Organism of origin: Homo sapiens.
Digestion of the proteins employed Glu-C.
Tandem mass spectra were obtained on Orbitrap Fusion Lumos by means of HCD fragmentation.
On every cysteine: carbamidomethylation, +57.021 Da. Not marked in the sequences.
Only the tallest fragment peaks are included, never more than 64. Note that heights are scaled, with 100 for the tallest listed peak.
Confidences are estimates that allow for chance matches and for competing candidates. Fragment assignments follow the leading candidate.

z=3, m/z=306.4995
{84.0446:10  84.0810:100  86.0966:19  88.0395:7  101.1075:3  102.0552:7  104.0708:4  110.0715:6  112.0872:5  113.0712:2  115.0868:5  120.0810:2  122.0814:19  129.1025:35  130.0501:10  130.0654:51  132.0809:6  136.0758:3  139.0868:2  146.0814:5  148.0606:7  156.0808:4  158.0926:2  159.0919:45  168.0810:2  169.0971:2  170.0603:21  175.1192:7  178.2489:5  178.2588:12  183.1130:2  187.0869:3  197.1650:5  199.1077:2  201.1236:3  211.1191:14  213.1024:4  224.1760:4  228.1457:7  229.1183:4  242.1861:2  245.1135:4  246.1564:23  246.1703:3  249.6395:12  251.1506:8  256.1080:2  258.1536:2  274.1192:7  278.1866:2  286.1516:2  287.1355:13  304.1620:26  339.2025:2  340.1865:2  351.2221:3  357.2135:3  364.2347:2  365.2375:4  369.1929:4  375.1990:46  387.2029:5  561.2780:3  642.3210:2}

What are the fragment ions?
148.0606 is y1 +E; 304.1620 is y2 +R; 375.1990 is y3 +A; 561.2780 is y4 +W; 242.1861 is b2 +KL; 357.2135 is b3 +D; 130.0501 is y1-H2O; 286.1516 is y2-H2O; 287.1355 is y2-NH3; 224.1760 is b2-H2O; 339.2025 is b3-H2O; 340.1865 is b3-NH3; 101.1075 is a1; 84.0446 is immonium E-H2O; 84.0810 is immonium K-NH3; 86.0966 is immonium L/I; 88.0395 is immonium D; 102.0552 is immonium E; 112.0872 is immonium R-NH3; 159.0919 is immonium W

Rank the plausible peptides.
KLDWARE
Posterior probability: 98%

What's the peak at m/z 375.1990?
Assignment for m/z 375.1990: y3, i.e. the last 3 residues (ARE), charge 1+.

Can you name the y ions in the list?
y1, y2, y3 and y4.